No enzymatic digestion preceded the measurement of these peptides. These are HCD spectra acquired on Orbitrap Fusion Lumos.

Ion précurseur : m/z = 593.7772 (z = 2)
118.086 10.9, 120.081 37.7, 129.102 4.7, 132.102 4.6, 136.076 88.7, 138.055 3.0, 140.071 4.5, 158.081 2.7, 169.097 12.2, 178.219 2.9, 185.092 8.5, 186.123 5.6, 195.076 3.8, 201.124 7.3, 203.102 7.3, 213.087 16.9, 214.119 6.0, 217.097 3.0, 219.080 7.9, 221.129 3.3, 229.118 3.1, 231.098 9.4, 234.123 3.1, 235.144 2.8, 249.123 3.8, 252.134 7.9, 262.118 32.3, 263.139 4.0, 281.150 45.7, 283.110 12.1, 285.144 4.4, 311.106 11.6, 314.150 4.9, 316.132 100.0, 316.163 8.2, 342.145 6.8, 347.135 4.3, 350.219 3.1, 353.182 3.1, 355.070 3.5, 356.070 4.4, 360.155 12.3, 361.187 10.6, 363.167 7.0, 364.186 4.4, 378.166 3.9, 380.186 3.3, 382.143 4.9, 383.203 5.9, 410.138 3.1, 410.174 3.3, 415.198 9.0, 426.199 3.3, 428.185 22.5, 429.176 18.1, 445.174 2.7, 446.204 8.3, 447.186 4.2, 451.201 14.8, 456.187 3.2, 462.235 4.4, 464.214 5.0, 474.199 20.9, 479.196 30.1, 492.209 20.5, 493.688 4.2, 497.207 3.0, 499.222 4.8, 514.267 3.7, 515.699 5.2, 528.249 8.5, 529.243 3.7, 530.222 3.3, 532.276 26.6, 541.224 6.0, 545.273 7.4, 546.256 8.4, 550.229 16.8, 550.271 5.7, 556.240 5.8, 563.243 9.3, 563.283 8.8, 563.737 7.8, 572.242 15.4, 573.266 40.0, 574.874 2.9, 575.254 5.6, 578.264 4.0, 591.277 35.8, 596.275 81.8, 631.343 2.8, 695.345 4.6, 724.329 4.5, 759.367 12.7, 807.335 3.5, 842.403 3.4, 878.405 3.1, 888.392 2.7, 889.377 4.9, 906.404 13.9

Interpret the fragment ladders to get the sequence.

Precursor neutral mass is 1185.540 Da (m/z 593.7772, charge state 2+).

y ladder, read from the C-terminal end, beginning with water plus a proton (19.018):
y1 118.086: +99.068 = V
y2 281.150: +163.064 = Y
y3 428.185: +147.035 = M(+15.99)
y4 499.222: +71.037 = A
y5 596.275: +97.053 = P
y6 695.345: +99.070 = V
Step from the final y ion to the whole peptide (MH+): 491.20 = an unassigned stretch

b series, read from the N-terminus, starting from a proton (1.007):
b2 231.098: +230.091 = tentatively E + T, or M + V, order unknown
b3 378.166: +147.068 = F
b4 492.209: +114.043 = N
b5 591.277: +99.068 = V
b7 759.367: +168.090 = tentatively A + P, order unknown
b8 906.404: +147.037 = M(+15.99)
From the final b ion to the whole peptide (MH+ minus water): 262.13 = tentatively V + Y, order unknown

What the steps support is (230.091 Da)FNVPAM[+15.9949]YV; they leave the rest open.

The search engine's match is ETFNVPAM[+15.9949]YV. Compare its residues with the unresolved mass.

230.091 Da is ET, whose residues add up to 230.090.
Peptide mass: 1185.538 Da (calculated).

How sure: 0.99
Labelled peaks:
118.09: y1
120.08: imm(F)
136.08: imm(Y)
169.10: internal-PA
186.12: internal-NV-CO
203.10: a2
213.09: b2-H2O
214.12: internal-NV
219.08: internal-AM[+15.9949]
221.13: internal-TF-CO
231.10: b2
234.12: internal-FN-CO
249.12: internal-TF
262.12: internal-FN
263.14: y2-H2O
281.15: y2
283.11: internal-M[+15.9949]Y-CO
311.11: internal-M[+15.9949]Y
316.13: internal-PAM[+15.9949]
360.16: b3-H2O
361.19: internal-FNV
363.17: internal-TFN
364.19: y3-CH4SO
378.17: b3
382.14: internal-AM[+15.9949]Y
410.17: y3-H2O
415.20: internal-VPAM[+15.9949]
428.19: y3
462.24: internal-TFNV
464.21: a4
474.20: b4-H2O
479.20: internal-PAM[+15.9949]Y
492.21: b4
499.22: y4
532.28: y5-CH4SO
563.28: a5
573.27: b5-H2O
591.28: b5
596.28: y5
631.34: y6-CH4SO
695.35: y6
759.37: b7
842.40: b8-CH4SO
878.41: a8
888.39: b8-H2O
889.38: b8-NH3
906.40: b8